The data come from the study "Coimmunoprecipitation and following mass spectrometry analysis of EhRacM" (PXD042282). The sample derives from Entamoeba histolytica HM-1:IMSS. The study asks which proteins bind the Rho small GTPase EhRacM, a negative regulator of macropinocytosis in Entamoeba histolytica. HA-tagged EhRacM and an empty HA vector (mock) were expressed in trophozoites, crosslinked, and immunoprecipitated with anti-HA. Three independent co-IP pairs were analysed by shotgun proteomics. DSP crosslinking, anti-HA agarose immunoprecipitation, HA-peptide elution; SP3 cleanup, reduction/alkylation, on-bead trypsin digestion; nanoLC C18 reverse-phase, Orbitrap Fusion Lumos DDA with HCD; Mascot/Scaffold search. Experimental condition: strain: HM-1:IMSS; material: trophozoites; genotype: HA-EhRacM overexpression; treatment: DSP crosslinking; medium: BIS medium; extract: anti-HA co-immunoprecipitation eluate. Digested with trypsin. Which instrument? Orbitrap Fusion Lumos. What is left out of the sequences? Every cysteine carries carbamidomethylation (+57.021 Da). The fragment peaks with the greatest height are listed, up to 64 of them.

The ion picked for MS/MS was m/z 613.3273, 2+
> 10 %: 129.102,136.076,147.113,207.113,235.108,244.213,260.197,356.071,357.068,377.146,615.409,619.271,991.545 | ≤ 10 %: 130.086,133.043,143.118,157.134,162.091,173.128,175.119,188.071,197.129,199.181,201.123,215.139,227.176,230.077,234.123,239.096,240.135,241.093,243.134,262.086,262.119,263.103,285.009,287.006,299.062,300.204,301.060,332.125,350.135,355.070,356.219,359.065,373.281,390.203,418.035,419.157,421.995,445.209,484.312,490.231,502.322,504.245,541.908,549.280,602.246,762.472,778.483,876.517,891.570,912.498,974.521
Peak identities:
147.113: y1 +K
260.197: y2 +I
373.281: y3 +I
502.322: y4 +E
615.409: y5 +I
762.472: y6 +F
876.517: y7 +N
991.545: y8 +D
235.108: b2 +SF
350.135: b3 +D
129.102: y1-H2O
130.086: y1-NH3
484.312: y4-H2O
974.521: y8-NH3
332.125: b3-H2O
207.113: a2
199.181: II-CO internal
215.139: IE-CO internal
227.176: II internal
230.077: DN internal
234.123: NF-CO internal
243.134: IE internal
262.119: NF internal
263.103: FD internal
356.219: IEI internal
377.146: FDN internal
390.203: FIE internal
490.231: DNFI internal
504.245: NFIE internal
Peptide: SFDNFIEIIK
Probability: 0.99
Alternative assignments: none
Modified residues: none
Monoisotopic mass: 1224.6390 Da
Error: +0.8 ppm
Share of listed intensity explained: 63%
Bonds covered: 8 of 9